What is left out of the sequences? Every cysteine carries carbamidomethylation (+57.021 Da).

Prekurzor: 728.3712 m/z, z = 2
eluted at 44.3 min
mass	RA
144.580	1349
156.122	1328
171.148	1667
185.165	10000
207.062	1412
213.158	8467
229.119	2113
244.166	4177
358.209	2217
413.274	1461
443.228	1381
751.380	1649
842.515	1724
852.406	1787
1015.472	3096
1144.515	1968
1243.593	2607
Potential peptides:
1) IVVEYTETYNPK, near certain, 99%
Formula: C67H102N14O22
Calculated monoisotopic mass: 1454.7293 Da
Share of listed intensity explained: 75%
Bonds covered: 6 of 11
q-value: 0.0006
Organism: Vibrio anguillarum
Measured neutral mass: 1454.728 Da
Matched peaks:
244.166: y2
358.209: y3
852.406: y7
1015.472: y8
1144.515: y9
1243.593: y10
213.158: b2
185.165: a2
229.119: int. VE

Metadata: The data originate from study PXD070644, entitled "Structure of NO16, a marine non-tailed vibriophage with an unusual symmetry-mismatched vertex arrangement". The study covers Vibrio anguillarum and Elsinorevirus NO16. Peptides were produced with trypsin as the protease. Tandem mass spectra were obtained on Orbitrap Exploris 240 by means of HCD fragmentation.